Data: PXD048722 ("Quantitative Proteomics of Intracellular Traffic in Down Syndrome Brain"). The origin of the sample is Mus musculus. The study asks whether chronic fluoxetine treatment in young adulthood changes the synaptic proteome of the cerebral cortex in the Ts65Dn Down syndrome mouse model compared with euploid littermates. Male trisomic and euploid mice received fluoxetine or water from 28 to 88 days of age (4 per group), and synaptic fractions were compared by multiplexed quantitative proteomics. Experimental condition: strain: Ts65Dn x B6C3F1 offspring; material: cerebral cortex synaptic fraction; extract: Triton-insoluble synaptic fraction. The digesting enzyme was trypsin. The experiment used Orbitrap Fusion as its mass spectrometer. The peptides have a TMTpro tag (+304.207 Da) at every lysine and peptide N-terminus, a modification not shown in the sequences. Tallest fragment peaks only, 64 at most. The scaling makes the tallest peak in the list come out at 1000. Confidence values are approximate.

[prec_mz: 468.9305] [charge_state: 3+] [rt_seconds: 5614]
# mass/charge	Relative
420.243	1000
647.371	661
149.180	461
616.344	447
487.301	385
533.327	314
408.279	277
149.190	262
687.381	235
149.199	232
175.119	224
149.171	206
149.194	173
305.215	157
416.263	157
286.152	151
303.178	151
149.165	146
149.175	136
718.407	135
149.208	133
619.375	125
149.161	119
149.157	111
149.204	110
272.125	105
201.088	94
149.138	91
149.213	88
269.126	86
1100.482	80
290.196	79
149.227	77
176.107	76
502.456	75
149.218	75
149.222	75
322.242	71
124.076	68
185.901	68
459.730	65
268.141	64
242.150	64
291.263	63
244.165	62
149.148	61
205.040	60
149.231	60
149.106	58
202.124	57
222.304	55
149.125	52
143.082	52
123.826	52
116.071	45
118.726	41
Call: DLNAAEALQR (high, 99%)
Modifications: only the fixed ones; Formula: C53[13C]7H102N16[15N]2O20; Error: +0.2 ppm; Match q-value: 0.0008; Protein: Spectrin beta chain (Sptbn2, Q68FG2); Protein's organism: Mus musculus; Neutral mass: 1403.770 Da
Assignments:
175.119: y1
303.178: y2
416.263: y3
487.301: y4
616.344: y5
687.381: y6
420.243: b1
533.327: b2
647.371: b3
718.407: b4
286.152: y2-NH3
619.375: a3
143.082: int AA
201.088: int AE
242.150: int LQ
272.125: int AAE
305.215: intact tag